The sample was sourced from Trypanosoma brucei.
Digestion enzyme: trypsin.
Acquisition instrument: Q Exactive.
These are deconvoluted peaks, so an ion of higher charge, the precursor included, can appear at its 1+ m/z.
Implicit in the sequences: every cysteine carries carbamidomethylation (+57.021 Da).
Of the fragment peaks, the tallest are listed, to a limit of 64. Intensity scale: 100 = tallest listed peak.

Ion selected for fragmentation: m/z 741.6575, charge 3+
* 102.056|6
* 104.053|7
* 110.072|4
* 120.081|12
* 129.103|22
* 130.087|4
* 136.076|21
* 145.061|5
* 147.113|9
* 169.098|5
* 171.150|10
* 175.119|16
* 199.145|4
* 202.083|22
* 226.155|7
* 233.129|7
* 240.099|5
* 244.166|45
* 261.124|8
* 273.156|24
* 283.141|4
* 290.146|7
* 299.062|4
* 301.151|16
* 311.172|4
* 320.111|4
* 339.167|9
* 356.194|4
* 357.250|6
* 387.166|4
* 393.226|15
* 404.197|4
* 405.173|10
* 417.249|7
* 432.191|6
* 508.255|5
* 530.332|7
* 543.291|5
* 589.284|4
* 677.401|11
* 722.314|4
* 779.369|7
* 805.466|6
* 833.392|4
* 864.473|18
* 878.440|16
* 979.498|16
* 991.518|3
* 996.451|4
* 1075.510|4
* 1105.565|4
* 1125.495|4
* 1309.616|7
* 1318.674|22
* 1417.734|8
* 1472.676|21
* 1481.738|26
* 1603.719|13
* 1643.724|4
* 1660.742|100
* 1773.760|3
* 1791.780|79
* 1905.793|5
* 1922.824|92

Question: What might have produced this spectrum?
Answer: {"SGGVMMGMYNTDDSIRDFAR": "99%"}

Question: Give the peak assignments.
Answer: 104.05 immonium M; 120.08 immonium F; 136.08 immonium Y; 145.06 b2; 175.12 y1; 202.08 b3; 273.16 a4; 283.14 b4-H2O; 301.15 b4; 320.11 int. MMG; 393.23 y3; 404.20 a5; 432.19 b5; 508.26 y4; 589.28 y10-H2O(2+); 864.47 y7; 979.50 y8; 1309.62 y11; 1472.68 y12; 1603.72 y13; 1643.72 y14-NH3; 1660.74 y14; 1773.76 y15-H2O; 1791.78 y15; 1905.79 y16-NH3; 1922.82 y16

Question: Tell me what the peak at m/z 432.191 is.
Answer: What appears at m/z 432.191 is b5, namely the first 5 residues (SGGVM), charge 1+.

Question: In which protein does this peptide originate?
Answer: Isocitrate dehydrogenase [NADP] (Tb11.03.0230, Q387G0), residues 174 to 193.

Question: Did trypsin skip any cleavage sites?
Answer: Yes, 1; the enzyme did not cut after R16.